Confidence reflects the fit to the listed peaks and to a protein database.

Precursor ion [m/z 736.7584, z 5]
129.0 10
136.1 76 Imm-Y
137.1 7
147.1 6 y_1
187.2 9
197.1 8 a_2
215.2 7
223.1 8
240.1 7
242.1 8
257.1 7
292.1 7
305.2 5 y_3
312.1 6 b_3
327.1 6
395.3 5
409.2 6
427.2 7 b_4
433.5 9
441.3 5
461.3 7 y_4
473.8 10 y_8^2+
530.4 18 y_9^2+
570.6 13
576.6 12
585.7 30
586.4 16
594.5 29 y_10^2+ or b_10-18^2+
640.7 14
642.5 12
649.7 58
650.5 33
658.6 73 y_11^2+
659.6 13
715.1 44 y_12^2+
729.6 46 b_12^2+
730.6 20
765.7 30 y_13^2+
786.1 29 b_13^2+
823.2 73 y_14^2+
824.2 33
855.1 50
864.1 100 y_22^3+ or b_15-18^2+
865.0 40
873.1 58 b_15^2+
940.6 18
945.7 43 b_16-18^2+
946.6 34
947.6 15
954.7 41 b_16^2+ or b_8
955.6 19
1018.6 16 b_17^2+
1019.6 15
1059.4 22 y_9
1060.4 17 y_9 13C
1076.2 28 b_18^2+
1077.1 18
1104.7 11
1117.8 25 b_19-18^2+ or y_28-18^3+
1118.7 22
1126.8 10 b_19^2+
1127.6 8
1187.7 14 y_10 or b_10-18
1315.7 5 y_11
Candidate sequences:
- (-17.03)-QLSDIEERHNHDLSSYQDTIQQLENELRGTK | 0.99
Elemental formula: C154H243N47O58
Precursor error: +1.3 ppm
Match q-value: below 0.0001
Protein match: Neurofilament medium polypeptide (Nefm, P08553)
Position in protein: 342-372
Precursor neutral mass: 3678.756 Da

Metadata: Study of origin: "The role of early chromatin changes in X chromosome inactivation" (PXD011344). Organism of origin: Mus musculus. Conditions of this sample: strain: TX1072 female embryonic stem cell line or derived clone; material: embryonic stem cell nuclear extract; extract: anti-FLAG immunoprecipitation, on-bead digest. Protease used: trypsin. The instrument in this experiment was Orbitrap Fusion; ions were fragmented by HCD. Expect fragment mass errors of up to 0.5 m/z.